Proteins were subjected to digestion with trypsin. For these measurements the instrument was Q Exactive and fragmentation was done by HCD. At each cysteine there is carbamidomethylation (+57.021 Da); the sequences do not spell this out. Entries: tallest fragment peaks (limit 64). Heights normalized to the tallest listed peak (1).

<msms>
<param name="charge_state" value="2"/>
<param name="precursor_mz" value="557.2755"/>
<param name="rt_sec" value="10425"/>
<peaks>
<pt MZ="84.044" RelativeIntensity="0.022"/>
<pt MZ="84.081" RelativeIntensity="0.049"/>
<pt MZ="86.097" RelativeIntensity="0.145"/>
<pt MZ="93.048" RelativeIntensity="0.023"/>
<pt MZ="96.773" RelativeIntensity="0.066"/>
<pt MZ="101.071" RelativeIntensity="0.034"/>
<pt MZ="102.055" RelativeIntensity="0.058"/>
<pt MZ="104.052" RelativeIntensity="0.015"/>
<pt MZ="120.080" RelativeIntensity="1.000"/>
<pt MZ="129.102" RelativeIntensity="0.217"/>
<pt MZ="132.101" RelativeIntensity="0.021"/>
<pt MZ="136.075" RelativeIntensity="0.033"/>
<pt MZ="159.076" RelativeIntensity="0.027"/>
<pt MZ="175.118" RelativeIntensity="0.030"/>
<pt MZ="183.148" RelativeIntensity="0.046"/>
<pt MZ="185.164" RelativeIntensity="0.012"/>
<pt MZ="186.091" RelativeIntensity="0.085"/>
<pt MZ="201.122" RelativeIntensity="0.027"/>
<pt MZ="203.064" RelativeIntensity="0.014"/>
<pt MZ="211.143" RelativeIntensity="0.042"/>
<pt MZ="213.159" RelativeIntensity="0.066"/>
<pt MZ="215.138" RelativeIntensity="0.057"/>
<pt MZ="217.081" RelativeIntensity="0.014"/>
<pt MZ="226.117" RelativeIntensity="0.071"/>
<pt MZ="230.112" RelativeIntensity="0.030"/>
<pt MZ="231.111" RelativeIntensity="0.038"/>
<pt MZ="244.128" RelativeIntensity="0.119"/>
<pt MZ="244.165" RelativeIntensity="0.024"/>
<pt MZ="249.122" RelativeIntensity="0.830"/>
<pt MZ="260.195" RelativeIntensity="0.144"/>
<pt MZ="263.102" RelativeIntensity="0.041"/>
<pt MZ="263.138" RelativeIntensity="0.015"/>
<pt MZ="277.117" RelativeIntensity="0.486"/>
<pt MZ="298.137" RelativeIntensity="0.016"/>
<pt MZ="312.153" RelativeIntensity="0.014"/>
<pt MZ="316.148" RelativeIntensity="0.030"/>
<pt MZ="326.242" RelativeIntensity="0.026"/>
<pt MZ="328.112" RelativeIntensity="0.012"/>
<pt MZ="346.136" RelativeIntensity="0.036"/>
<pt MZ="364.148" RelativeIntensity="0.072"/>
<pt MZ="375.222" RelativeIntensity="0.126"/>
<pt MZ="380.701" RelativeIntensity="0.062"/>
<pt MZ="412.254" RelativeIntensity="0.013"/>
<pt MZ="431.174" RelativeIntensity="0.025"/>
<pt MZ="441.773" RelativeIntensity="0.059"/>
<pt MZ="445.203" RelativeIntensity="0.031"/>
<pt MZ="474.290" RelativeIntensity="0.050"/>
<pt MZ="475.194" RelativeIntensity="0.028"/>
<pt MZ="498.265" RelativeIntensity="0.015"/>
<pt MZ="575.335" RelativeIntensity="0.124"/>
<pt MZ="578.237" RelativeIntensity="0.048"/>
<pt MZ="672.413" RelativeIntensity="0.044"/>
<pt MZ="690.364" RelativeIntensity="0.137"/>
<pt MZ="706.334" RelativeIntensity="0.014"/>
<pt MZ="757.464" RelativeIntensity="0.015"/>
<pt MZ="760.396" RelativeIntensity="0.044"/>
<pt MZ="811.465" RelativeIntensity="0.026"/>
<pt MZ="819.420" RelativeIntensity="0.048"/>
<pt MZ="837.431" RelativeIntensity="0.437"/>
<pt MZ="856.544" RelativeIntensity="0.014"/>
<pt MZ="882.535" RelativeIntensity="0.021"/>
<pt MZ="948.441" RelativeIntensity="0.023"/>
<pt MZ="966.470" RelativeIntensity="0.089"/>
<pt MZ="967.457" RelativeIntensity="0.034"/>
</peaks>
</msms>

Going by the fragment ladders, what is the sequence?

Neutral mass 1112.536 Da (precursor m/z 557.2755, 2+).

From a start of water plus a proton (19.018), the y ions read from the C-terminal end:
y1 132.101: +113.083 = L/I
y2 260.195: +128.094 = K
y3 375.222: +115.027 = D
y4 474.290: +99.068 = V
y5 575.335: +101.045 = T
y6 690.364: +115.029 = D
y7 837.431: +147.067 = F
y8 966.470: +129.039 = E
Step from the final y ion to the whole peptide (MH+): 147.07 = F

Peptide match FEFDTVDKL; calc. mass 1112.539 Da. The ladders do not distinguish L from I.

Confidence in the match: 99%
Peak assignments: 84.044 Imm-E-18; 84.081 Imm-K-17; 86.097 Imm-L/I; 102.055 Imm-E; 120.080 Imm-F; 132.101 y_1; 201.122 internal TV; 217.081 internal DT; 244.128 internal DK; 249.122 a_2; 260.195 y_2; 263.102 internal FD; 277.117 b_2; 298.137 internal DTV-18; 316.148 internal DTV; 346.136 internal FDT-18; 364.148 internal FDT; 375.222 y_3; 431.174 internal DTVD; 474.290 y_4; 575.335 y_5; 690.364 y_6; 819.420 y_7-18; 837.431 y_7; 966.470 y_8